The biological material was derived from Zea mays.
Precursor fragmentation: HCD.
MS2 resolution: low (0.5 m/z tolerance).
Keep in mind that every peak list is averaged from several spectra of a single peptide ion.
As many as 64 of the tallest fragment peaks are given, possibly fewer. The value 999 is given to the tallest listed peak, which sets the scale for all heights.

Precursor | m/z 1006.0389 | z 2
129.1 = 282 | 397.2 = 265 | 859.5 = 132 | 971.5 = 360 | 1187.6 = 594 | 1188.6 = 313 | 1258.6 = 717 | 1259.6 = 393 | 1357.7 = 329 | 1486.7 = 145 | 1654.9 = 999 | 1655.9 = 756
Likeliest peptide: DKIPAEVASEIEAAIADLR
Confidence: fairly confident, 90%
Mods: none | Calculated monoisotopic mass: 2010.0633 Da | Intensity explained: 87% | Cleavages seen: 6 of 18 | Order taken from the database: D1-I3, P4-A5, S9-E10, I11-R19
What each peak is: y9 971.5, y11 1187.6, y12 1258.6, y13 1357.7, y14 1486.7, y16 1654.9, y11 13C 1188.6, y12 13C 1259.6, y16 13C 1655.9